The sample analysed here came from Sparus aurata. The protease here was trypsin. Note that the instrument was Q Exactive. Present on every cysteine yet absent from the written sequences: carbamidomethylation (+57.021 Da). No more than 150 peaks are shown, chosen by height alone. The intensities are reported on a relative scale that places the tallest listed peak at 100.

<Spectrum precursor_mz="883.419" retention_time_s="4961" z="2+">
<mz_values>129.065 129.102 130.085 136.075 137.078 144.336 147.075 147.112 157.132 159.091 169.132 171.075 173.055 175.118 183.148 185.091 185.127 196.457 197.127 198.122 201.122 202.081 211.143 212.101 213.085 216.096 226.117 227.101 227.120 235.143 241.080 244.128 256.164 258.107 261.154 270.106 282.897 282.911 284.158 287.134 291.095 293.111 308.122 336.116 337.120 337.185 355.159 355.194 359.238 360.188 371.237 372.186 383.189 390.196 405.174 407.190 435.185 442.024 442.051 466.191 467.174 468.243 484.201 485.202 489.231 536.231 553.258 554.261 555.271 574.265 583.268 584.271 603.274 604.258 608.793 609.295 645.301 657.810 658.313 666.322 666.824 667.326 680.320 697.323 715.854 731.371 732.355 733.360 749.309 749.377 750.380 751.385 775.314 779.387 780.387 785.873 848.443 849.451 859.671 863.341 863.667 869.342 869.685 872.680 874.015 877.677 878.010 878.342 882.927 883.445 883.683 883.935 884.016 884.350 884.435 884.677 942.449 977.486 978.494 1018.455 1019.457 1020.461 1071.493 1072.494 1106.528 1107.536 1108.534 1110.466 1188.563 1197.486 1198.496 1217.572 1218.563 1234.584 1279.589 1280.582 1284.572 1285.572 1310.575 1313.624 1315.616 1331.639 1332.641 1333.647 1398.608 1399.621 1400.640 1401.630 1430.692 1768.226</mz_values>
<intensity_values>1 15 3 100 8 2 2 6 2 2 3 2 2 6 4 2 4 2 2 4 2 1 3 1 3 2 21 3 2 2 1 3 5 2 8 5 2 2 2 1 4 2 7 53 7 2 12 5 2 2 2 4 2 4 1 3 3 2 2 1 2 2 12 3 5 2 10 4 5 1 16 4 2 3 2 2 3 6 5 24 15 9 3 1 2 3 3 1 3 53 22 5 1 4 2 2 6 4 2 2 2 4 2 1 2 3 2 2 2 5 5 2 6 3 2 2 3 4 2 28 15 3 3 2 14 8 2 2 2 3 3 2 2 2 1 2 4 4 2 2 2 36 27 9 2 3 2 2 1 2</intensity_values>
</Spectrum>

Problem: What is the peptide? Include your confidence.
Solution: DGYVPQEEVPVYENK (prob. 0.99)

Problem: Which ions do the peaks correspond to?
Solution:
y1-H2O	129.102
y1-NH3	130.085
imm(Y)	136.075
imm(Y) M+1	137.078
y1	147.112
int(VP-CO)	169.132
b2	173.055
int(VP)	197.127
int(PQ-CO)	198.122
int(PQ)	226.117
int(PQ) M+1	227.120
y2-NH3	244.128
int(QE)	258.107
y2	261.154
int(YE)	293.111
a3	308.122
b3	336.116
b3 M+1	337.120
int(PQE)	355.159
int(YVP)	360.188
y3-H2O	372.186
y3	390.196
a4	407.190
b4	435.185
int(PQEE)	484.201
int(PQEE) M+1	485.202
int(PVYE)	489.231
y4-NH3	536.231
y4	553.258
y4 M+1	554.261
int(PQEEV)	583.268
int(PQEEV) M+1	584.271
int(PVYEN)	603.274
y10-H2O++	608.793
y10-H2O++ M+1	609.295
y11-NH3++	657.810
y11-NH3++ M+1	658.313
y11++	666.322
y11++ M+1	666.824
y11++ M+2	667.326
int(PQEEVP)	680.320
y12++	715.854
y6-H2O	731.371
y6-NH3	732.355
y6-NH3 M+1	733.360
y6	749.377
y6 M+1	750.380
y6 M+2	751.385
y7	848.443
y7 M+1	849.451
y8	977.486
y8 M+1	978.494
y9	1106.528
y9 M+1	1107.536
y9 M+2	1108.534
y10	1234.584
y11-H2O	1313.624
y11	1331.639
y11 M+1	1332.641
y11 M+2	1333.647
Probable second peptide in the scan: AIAINPQNAVYYCNR (2+, m/z 883.94): y1 175.118, b2 185.127, b3 256.164, y5 775.314, y10 1284.572, y11 1398.608